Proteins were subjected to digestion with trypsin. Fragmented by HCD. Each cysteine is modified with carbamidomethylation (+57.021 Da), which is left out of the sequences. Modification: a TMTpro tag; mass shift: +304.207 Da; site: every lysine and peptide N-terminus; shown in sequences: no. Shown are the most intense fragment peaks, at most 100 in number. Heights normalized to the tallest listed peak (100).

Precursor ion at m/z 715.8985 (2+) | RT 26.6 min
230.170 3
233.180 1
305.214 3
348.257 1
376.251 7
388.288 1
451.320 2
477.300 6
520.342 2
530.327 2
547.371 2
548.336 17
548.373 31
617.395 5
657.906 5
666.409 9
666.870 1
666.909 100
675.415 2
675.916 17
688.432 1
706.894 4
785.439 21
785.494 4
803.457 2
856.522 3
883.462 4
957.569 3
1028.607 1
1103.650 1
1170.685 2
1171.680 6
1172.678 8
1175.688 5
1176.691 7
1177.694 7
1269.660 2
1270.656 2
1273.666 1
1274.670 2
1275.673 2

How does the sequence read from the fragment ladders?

The precursor sits at m/z 715.8985 with charge 2+, so the neutral mass is 1429.782 Da.

y series, C-terminal residue first, counted from water plus a proton (19.018):
y1 451.320: +432.302 = K(+304.21)
y2 548.373: +97.053 = P
y? 883.462: +335.089 = a gap that this step does not resolve
MH+ minus the last y ion: 547.33 = a gap that could be G + W, or R + S, after taking off the terminal +304.21

b ladder, starting at 1.007 for a proton, read from the N-terminus:
b1 376.251: +375.244 = A with the terminal +304.21
b2 477.300: +101.049 = T
b3 548.336: +71.036 = A

These steps get as far as ATA[335.089 Da]PK, leaving the gaps open.

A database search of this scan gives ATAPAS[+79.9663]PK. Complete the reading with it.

335.089 = PAS[+79.9663] (calculated 335.088)
Its calculated mass is 1429.783 Da, and the precursor gives 1429.782.

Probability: 99%
Labelled peaks: 451.32 (y1+); 548.37 (y2+); 883.46 (y5+); 376.25 (b1+); 477.30 (b2+); 548.34 (b3+); 617.40 (y3-H3PO4+); 688.43 (y4-H3PO4+); 856.52 (y6-H3PO4+); 957.57 (y7-H3PO4+); 530.33 (b3-H2O+); 348.26 (a1+); 520.34 (a3+); 666.91 (prec-H3PO4++); 706.89 (prec-H2O++); 305.21 (intact tag)